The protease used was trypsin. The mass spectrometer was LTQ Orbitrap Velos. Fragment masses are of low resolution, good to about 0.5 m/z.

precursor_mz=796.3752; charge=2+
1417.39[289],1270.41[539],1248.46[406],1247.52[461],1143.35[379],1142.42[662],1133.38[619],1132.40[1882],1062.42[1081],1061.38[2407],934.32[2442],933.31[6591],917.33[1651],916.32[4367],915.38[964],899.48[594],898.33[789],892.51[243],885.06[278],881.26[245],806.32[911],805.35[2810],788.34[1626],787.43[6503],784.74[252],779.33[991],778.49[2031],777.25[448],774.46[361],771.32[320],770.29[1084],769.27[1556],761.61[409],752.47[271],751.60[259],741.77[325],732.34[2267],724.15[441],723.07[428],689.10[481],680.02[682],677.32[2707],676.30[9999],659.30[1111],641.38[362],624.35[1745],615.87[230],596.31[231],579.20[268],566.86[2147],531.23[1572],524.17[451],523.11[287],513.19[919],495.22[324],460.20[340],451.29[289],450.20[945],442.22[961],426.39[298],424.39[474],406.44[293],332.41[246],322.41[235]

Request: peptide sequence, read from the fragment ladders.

Precursor at m/z 796.3752 and 2+, hence neutral mass 1590.736 Da.

Start at 19.018 (water plus a proton) and follow the y series from the C-terminus:
y ion 450.20: +431.18 = an unread stretch
y ion 579.20: +129.00 = E
y ion 676.30: +97.10 = P
y ion 805.35: +129.05 = E
y ion 933.31: +127.96 = K/Q
y ion 1061.38: +128.07 = K/Q
y ion 1132.40: +71.02 = A
y ion 1247.52: +115.12 = D
Spacing between the final y ion and MH+: 344.22 = an unread stretch

b ions in order from the N-terminus, measured from a proton (1.007):
b ion 460.20: +459.19 = an unread stretch
b ion 531.23: +71.03 = A
b ion 659.30: +128.07 = K/Q
b ion 916.32: +257.02 = possibly A + W, or E + K/Q, or R + T
b ion 1142.42: +226.10 = possibly E + P, or L/I + L/I
b ion 1270.41: +127.99 = K/Q
b ion 1417.39: +146.98 = F
Spacing between the final b ion and MH+ minus water: 156.34 = R

Partial sequence: [gap 344.22]DA(K/Q)(K/Q)EPE(K/Q)FR.

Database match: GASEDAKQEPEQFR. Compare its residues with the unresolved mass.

Gap 344.22 -> GASE (344.133)
Total: 1590.727 Da calculated, 1590.736 Da from the precursor.

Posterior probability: 0.99
Interpreted peaks: 442.22: b5-H2O | 450.20: y3 | 451.29: y3 isotope | 460.20: b5 | 513.19: b6-H2O | 531.23: b6 | 566.86: y9++ | 579.20: y4 | 624.35: y10++ | 641.38: b7-H2O | 659.30: b7 | 676.30: y5 | 677.32: y5 isotope | 732.34: y12++ | 769.27: b8-H2O | 787.43: p-H2O++ | 805.35: y6 | 806.32: y6 isotope | 898.33: b9-H2O | 915.38: y7-H2O | 916.32: b9 | 917.33: b9 isotope | 933.31: y7 | 934.32: y7 isotope | 1061.38: y8 | 1062.42: y8 isotope | 1132.40: y9 | 1133.38: y9 isotope | 1142.42: b11 | 1143.35: b11 isotope | 1247.52: y10 | 1248.46: y10 isotope | 1270.41: b12 | 1417.39: b13